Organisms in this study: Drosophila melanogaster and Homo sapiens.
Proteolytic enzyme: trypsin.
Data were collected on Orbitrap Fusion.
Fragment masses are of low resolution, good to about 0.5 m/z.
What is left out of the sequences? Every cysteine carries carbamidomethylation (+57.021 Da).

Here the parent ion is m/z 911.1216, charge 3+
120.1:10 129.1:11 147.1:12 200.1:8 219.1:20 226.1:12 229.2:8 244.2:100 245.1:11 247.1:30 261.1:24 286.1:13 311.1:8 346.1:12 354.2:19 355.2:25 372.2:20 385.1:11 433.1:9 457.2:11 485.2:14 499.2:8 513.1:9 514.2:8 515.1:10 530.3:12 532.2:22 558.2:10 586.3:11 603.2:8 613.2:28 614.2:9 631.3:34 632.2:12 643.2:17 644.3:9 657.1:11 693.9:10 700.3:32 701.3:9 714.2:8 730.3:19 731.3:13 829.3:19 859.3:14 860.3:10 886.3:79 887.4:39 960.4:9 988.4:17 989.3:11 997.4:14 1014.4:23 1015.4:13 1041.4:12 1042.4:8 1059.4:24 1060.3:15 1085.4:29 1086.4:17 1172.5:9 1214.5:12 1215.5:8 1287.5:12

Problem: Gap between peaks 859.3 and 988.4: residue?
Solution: Subtraction gives 129.1, which matches the residue mass of glutamate (E) (129.0).

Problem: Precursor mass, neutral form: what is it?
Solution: With 1.00728 as the proton mass, (m/z − 1.00728) × 3 = 2730.343 Da.

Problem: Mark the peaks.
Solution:
- 244.2: y2+
- 886.3: y9+
- 887.4: y9+ isotope
- 631.3: b6+
- 700.3: y7+
- 247.1: b2+
- 1085.4: y11+
- 613.2: y6+
- 1059.4: b10+
- 1014.4: y10+
- 532.2: b5+
- 219.1: a2+
- 372.2: y3+
- 829.3: y8+
- 730.3: b7+
- 988.4: b9+
- 1086.4: y11+ isotope
- 1060.3: b10+ isotope
- 485.2: y4+
- 859.3: b8+
- 997.4: y10-NH3+
- 1015.4: y10+ isotope
- 1214.5: y12+
- 147.1: y1+
- 346.1: b3+
- 632.2: b6+ isotope
- 1041.4: b10-H2O+
- 1287.5: b12+
- 989.3: b9+ isotope
- 385.1: b4-H2O+
- 120.1: immonium F
- 860.3: b8+ isotope
- 693.9: b13++
- 614.2: y6+ isotope
- 701.3: y7+ isotope
- 960.4: a9+
- 1172.5: b11+
- 603.2: a6+
- 1215.5: y12+ isotope
- 1042.4: b10-H2O+ isotope
- 229.2: b2-H2O+

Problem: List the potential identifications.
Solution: VFVGEVVEEALDVMEAQGESGALQPK
Chance of being right: 0.99
Runners-up: -

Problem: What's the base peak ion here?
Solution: At m/z 244.2 the ion is y2+, which denotes the last 2 residues (PK), charge 1+.